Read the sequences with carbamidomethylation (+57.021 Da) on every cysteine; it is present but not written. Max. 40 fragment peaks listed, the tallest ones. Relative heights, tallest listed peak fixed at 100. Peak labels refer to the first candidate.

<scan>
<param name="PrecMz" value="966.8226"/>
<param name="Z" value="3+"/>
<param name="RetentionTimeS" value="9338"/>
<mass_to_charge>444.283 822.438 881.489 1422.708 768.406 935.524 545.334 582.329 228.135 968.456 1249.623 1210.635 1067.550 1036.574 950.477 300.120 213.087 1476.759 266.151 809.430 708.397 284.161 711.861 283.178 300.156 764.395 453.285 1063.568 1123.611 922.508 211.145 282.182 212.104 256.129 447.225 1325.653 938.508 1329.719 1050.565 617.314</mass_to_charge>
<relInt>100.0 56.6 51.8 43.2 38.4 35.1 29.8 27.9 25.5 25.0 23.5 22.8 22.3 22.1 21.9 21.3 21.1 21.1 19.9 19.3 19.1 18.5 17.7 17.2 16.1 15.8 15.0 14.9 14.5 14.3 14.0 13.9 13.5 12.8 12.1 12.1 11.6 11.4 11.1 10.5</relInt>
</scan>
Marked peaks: 444.283 [y_4]; 545.334 [y_5 +T]; 708.397 [y_6 +Y]; 822.438 [y_7 +N]; 935.524 [y_8 +I]; 1036.574 [y_9 +T]; 1123.611 [y_10 +S]; 1210.635 [y_11 +S]; 1325.653 [y_12 +D]; 1422.708 [y_13 +P]; 711.861 [y_13^2+]; 764.395 [b_8]; 950.477 [b_9 +W]; 1063.568 [b_10 +I]; 1249.623 [b_12 +GE]; 1476.759 [b_14 +IN]; 212.104 [int(NP)]; 213.087 [int(PD)]; 228.135 [int(IN)]; 283.178 [int(PGK)]; 300.120 [int(PDS)]; 300.156 [int(GLE)]; 453.285 [int(PGKGL)]; 582.329 [int(PGKGLE)]
Proposed peptide: [-17.0265]-QAPGKGLEWIGEINPDSSTINYTPSLK
Assignment confidence: 0.99
Modifications: cyclisation to pyroglutamate on the N-terminus | Formula: C130H200N32O43 | Calculated monoisotopic mass: 2897.4447 Da | Mass error: +0.4 ppm | Share of listed intensity explained: 67% | Residues the ladder does not order: Q1-E8, G11-E12, I13-N14, P24-K27

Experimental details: Digest: trypsin. The spectra come from Q Exactive HF, and fragmentation was by HCD.